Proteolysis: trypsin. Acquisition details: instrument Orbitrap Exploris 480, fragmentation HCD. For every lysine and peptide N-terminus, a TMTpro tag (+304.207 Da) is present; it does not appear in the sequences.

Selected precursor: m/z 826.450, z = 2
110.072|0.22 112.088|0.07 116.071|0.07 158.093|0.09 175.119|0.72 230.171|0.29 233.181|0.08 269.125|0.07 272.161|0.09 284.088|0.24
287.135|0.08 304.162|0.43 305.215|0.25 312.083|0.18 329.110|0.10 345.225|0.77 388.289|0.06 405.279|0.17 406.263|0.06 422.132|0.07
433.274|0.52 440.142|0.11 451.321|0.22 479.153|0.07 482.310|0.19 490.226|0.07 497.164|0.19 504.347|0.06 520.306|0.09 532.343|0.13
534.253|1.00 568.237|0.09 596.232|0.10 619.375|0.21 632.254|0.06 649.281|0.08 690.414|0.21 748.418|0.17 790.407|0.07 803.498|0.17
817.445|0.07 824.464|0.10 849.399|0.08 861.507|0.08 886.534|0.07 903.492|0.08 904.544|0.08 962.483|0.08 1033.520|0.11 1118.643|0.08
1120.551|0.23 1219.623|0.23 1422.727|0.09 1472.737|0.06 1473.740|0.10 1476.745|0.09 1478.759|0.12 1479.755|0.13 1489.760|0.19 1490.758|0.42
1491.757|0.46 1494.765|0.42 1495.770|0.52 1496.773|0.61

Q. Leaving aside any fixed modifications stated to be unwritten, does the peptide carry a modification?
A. The answer is no.

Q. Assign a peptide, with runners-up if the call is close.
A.
- QVSALTVDTEER, probability 99%

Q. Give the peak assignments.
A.
m/z 112.088: imm. R-NH3
m/z 158.093: y1-NH3
m/z 175.119: y1
m/z 272.161: internal-SAL
m/z 287.135: y2-NH3
m/z 304.162: y2
m/z 305.215: cleaved tag
m/z 405.279: a1
m/z 433.274: b1
m/z 504.347: a2
m/z 532.343: b2
m/z 534.253: y4
m/z 619.375: b3
m/z 632.254: y5-NH3
m/z 649.281: y5
m/z 690.414: b4
m/z 803.498: b5
m/z 817.445: precursor-H2O++
m/z 849.399: y7
m/z 886.534: b6-H2O
m/z 904.544: b6
m/z 962.483: y8
m/z 1033.520: y9
m/z 1118.643: b8
m/z 1120.551: y10
m/z 1219.623: y11

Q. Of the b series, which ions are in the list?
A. b1, b2, b3, b4, b5, b6 and b8.

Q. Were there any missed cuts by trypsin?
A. Zero.